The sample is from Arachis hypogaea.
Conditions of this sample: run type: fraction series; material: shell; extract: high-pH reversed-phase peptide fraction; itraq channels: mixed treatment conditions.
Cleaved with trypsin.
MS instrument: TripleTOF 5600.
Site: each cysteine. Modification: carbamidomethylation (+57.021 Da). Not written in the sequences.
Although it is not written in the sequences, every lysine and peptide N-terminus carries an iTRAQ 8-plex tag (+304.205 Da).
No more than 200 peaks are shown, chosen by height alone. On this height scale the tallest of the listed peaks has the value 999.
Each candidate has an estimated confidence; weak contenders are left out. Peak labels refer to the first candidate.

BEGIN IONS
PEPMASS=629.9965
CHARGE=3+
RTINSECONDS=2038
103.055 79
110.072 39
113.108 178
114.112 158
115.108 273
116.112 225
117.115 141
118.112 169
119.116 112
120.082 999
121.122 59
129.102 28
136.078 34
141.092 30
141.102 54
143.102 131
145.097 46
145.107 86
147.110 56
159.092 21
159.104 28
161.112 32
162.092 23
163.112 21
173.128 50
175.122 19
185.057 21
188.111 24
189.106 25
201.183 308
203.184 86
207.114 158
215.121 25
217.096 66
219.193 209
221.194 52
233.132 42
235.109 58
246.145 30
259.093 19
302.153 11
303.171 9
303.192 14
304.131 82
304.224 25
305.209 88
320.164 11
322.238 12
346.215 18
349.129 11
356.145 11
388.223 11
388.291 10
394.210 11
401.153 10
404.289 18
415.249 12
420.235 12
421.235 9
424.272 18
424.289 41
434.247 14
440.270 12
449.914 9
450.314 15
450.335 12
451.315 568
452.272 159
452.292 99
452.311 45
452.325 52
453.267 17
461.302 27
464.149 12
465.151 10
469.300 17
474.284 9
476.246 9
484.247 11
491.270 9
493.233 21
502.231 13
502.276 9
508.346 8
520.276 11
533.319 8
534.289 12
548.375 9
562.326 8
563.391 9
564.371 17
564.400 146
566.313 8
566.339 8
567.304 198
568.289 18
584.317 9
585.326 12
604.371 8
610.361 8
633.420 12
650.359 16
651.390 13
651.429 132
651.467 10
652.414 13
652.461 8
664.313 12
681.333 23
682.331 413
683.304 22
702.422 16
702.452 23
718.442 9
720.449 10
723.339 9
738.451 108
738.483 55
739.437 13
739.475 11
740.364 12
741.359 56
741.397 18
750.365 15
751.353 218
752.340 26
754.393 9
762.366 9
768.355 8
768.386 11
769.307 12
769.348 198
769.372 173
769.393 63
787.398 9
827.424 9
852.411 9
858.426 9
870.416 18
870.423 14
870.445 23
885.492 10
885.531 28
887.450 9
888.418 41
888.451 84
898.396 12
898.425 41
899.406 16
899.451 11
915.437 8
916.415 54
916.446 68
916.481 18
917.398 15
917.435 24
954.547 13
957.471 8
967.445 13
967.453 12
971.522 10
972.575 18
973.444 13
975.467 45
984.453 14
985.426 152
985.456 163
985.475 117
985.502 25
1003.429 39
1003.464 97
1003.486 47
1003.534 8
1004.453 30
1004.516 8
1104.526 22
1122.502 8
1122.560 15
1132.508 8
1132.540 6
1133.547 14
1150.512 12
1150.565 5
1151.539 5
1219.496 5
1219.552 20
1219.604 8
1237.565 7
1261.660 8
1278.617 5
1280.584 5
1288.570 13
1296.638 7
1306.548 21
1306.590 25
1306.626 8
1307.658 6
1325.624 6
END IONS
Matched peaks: 113.108 reporter, 114.112 reporter, 115.108 reporter, 116.112 reporter, 117.115 reporter, 118.112 reporter, 119.116 reporter, 121.122 reporter, 305.209 cleaved tag, 424.289 a1, 451.315 y1, 452.272 b1, 564.400 y2, 567.304 b2, 633.420 y3-H2O, 651.429 y3, 664.313 b3-H2O, 682.331 b3, 720.449 y4-H2O, 738.451 y4, 751.353 b4-H2O, 769.372 b4, 885.531 y5, 898.425 b5-H2O, 916.446 b5, 954.547 y6-H2O, 972.575 y6, 975.467 a6, 985.456 b6-H2O, 1003.464 b6, 1132.508 b7-H2O, 1150.512 b7, 1219.552 b8-H2O, 1237.565 b8, 1306.590 b9-H2O
ID: FDDSFSFSSIK
Probability: 99%
Elemental formula: C73[13C]14H130N18[15N]2O26
Calculated monoisotopic mass: 1886.9876 Da
Error: -10.5 ppm
Backbone bonds with an ion: 10 of 10
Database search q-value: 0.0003
Observed mass: 1886.968 Da
Stretches of unproven order: none